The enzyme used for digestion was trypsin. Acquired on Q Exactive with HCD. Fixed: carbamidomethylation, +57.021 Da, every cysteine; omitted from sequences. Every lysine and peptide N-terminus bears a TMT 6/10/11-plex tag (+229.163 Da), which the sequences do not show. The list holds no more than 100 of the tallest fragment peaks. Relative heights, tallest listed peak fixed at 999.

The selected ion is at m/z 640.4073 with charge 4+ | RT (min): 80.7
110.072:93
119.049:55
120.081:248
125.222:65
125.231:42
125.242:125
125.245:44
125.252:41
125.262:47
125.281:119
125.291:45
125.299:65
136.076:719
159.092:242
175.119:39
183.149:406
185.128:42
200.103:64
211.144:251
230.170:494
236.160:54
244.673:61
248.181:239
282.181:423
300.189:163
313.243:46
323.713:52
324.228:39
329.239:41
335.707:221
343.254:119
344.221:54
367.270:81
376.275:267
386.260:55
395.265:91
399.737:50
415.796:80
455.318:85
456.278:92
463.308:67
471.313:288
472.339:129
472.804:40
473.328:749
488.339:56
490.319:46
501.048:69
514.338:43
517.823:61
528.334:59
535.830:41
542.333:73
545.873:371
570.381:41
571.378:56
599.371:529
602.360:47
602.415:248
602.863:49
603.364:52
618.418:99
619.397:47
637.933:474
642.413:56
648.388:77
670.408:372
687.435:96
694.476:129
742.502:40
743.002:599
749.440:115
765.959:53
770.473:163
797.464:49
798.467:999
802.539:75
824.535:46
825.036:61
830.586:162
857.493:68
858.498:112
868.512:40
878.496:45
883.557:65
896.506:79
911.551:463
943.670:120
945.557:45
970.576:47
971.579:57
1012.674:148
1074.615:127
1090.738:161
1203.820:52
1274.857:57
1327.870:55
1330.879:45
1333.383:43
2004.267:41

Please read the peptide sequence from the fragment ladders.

Precursor m/z 640.4073, charge 4+, neutral mass 2557.600 Da.

Reading from the C-terminal end, the y series starts at water plus a proton (19.018):
y1 376.275: +357.257 = K(+229.16)
y2 473.328: +97.053 = P
y3 830.586: +357.258 = K(+229.16)
y4 943.670: +113.084 = L/I
y5 1090.738: +147.068 = F
y6 1203.820: +113.082 = L/I
y7 1274.857: +71.037 = A
From the end of the y ladder to the whole peptide (MH+): 1283.75 = an unread stretch

b fragments, read from the N-terminus, starting with one proton (1.007):
b1 343.254: +342.247 = L/I with the terminal +229.16
b2 471.313: +128.059 = Q
b3 599.371: +128.058 = Q
b4 670.408: +71.037 = A
b5 798.467: +128.059 = Q
b6 911.551: +113.084 = L/I
b7 1074.615: +163.064 = Y

Between the cleavages of b 1074.615 and y 1274.857, by the precursor mass: 210.14 = a gap (could be L/I + P, in either order)

Sequence with mass gaps: LQQAQLY[210.14 Da]ALFLKPK. Each L may be isoleucine.

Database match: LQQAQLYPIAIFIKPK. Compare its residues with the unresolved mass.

PI accounts for the 210.14 gap (calc. 210.137).
Peptide mass: 2557.597 Da (calculated).

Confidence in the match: almost certain, 99%
Peaks accounted for:
376.275	y1
473.328	y2
830.586	y3
415.796	y3++
943.670	y4
472.339	y4++
1090.738	y5
545.873	y5++
1203.820	y6
602.415	y6++
1274.857	y7
637.933	y7++
694.476	y8++
743.002	y9++
824.535	y10++
343.254	b1
471.313	b2
599.371	b3
670.408	b4
798.467	b5
911.551	b6
1074.615	b7
455.318	y2-H2O
571.378	a3
642.413	a4
770.473	a5
883.557	a6
183.149	int PI-CO
185.128	int IA
200.103	int QA
211.144	int PI
282.181	int PIA
395.265	int PIAI
542.333	int PIAIF
618.418	int FIK
120.081	immonium F
136.076	immonium Y
230.170	cleaved tag
825.036	y10++ iso1